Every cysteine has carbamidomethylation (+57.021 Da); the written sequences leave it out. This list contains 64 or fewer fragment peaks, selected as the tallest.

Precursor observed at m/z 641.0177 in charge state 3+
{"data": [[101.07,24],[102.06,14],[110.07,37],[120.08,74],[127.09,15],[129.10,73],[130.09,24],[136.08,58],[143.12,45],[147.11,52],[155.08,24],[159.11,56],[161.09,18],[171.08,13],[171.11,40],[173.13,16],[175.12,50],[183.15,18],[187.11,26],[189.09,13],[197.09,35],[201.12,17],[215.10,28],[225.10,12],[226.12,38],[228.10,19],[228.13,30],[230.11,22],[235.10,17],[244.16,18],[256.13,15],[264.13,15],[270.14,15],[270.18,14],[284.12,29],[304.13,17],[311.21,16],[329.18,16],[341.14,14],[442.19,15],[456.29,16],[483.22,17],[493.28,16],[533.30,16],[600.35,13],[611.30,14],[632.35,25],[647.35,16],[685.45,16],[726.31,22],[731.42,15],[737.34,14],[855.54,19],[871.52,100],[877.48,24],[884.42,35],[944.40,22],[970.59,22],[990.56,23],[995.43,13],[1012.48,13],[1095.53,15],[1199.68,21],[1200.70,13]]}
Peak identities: 101.07 Q immonium | 102.06 E immonium | 129.10 y_1-H2O | 130.09 y_1-NH3 | 136.08 Y immonium | 147.11 y_1 | 187.11 a_2 | 197.09 b_2-H2O | 215.10 b_2 | 284.12 b_3-H2O | 341.14 b_4-H2O | 442.19 b_5-H2O | 533.30 y_5 | 600.35 y_11²⁺ | 731.42 y_13²⁺ | 871.52 y_8 | 970.59 y_9 | 1199.68 y_11
Possible sequences:
#1 [+42.0106]-ATSGTYVTQVPLKGTVEK (fairly high)
Mods: acetylation on the N-terminus | Formula: C85H141N21O29 | Precursor mass error: +5.6 ppm | Explained intensity: 36% | Bonds covered: 7 of 17 | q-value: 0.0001 | Neutral mass: 1920.031 Da

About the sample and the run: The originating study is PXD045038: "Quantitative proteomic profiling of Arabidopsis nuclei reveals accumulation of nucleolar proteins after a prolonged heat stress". The sample derives from Arabidopsis thaliana. The proteins had been digested by trypsin. Mass spectrometer used: Q Exactive Plus.